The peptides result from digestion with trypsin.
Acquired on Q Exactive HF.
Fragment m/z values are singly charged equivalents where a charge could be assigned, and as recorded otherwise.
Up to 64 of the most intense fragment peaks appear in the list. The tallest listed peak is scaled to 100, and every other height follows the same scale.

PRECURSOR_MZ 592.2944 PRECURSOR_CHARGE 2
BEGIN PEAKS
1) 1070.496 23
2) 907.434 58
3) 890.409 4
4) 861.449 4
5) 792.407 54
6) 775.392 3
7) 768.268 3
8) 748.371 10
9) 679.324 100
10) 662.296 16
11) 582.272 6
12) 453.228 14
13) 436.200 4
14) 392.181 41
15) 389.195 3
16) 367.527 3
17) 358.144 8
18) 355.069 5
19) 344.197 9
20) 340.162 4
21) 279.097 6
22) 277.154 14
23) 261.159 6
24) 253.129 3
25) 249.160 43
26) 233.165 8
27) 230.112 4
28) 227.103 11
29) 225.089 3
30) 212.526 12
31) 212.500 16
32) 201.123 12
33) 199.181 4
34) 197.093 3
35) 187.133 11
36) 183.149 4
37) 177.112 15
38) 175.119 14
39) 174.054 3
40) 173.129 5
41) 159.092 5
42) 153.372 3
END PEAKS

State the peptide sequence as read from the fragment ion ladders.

The precursor m/z of 592.2944 at charge 2+ translates to a neutral mass of 1182.574 Da.

y-ion ladder, read starting at the C-terminus, from H2O plus a proton (19.018):
y1 175.119: +156.101 = R
y3 453.228: +278.109 = a gap that may be D + Y, or F + M (this step gives no order)
y4 582.272: +129.044 = E
y5 679.324: +97.052 = P
y6 792.407: +113.083 = L/I
y7 907.434: +115.027 = D
y8 1070.496: +163.062 = Y
MH+ exceeds the last y ion by 113.09, corresponding to L/I

Starting from a proton (1.007), the b series reads from the N-terminus:
b2 277.154: +276.147 = a gap that may be L/I + Y (this step gives no order)
b3 392.181: +115.027 = D

Reading, N- to C-terminus: LYDLPE<gap 278.109>R (unresolved stretches are given as masses). L is written for L/I.

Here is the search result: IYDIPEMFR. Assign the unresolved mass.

MF accounts for the 278.109 gap (calc. 278.109).
Calculated mass 1182.574 Da; observed 1182.574 Da.

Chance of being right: 0.99
Peak labels: y1 = 175.119, internal PE = 227.103, a2 = 249.160, b2 = 277.154, internal YD = 279.097, y5(2+) = 340.162, internal PEM = 358.144, b3 = 392.181, y3-NH3 = 436.200, y3 = 453.228, y4 = 582.272, y5-NH3 = 662.296, y5 = 679.324, y6 = 792.407, y7-NH3 = 890.409, y7 = 907.434, y8 = 1070.496